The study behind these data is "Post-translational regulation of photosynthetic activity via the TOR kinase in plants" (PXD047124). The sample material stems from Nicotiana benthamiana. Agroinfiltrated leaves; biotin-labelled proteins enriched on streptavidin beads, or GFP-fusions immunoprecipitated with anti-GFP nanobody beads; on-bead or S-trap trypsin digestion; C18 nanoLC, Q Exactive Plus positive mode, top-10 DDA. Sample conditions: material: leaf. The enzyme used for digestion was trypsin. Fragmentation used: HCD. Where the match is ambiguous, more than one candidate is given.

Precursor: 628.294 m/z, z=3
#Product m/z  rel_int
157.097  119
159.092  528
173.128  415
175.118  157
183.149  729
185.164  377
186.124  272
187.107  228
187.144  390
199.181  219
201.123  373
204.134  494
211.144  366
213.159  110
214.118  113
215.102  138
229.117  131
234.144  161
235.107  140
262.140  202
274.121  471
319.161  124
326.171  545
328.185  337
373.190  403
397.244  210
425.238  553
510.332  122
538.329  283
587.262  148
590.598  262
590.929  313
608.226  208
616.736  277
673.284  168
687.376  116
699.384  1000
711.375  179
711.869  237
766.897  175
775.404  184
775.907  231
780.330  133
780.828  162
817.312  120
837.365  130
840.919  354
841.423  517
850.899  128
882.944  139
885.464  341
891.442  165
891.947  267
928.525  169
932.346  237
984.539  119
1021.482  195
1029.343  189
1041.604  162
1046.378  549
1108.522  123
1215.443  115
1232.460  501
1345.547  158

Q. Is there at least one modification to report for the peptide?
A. Negative.

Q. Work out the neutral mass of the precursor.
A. Mass (neutral) 1881.860 Da, computed as (m/z − 1.00728) × 3.

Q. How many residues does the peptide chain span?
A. 16 amino acid residues.

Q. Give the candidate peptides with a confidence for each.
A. IPLDVIWNDDDHMDGK (confidence 99%)

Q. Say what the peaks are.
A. y2 +GK (204.134) | y3 +D (319.161) | y5 +HM (587.262) | y7 +DD (817.312) | y8 +D (932.346) | y9 +N (1046.378) | y10 +W (1232.460) | y10 2+ (616.736) | y11 +I (1345.547) | y11 2+ (673.284) | y13 2+ +DV (780.330) | y15 3+ +PL (590.598) | b2 +IP (211.144) | b5 +LDV (538.329) | y2-H2O (186.124) | y2-NH3 (187.107) | y9-NH3 (1029.343) | y10-NH3 (1215.443) | y10-NH3 2+ (608.226) | a2 (183.149) | a5 (510.332) | internal PLD (326.171) | internal LDV (328.185) | internal PLDV (425.238) | imm. W (159.092) | y15 3+ iso1 (590.929) | y13 2+ iso1 (780.828)